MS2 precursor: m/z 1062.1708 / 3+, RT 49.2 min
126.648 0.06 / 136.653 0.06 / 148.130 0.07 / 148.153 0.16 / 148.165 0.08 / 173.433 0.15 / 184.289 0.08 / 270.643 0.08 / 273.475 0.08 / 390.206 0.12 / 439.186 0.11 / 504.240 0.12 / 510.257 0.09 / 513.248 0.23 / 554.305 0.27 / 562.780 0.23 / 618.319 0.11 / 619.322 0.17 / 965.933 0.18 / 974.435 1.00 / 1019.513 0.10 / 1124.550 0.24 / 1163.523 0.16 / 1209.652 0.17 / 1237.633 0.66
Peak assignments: 554.305 -> y5, 1019.513 -> y10, 510.257 -> y10^2, 974.435 -> y19^2, 513.248 -> b9^2, 1124.550 -> b10, 562.780 -> b10^2, 1237.633 -> b11, 619.322 -> b11^2, 965.933 -> y19-17^2, 504.240 -> b9-18^2, 439.186 -> internal PPED
Rank 1: AHREMLESAVLPPEDMSQSGPSGSHPQGPR
Reliability: tentative

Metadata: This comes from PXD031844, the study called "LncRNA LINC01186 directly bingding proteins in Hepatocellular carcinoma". Source species: Homo sapiens. Sample details: strain: HepG2; material: cell lysate; extract: RNA pulldown, in-gel tryptic digest. Proteins were subjected to digestion with trypsin. Setup: Orbitrap Fusion, HCD.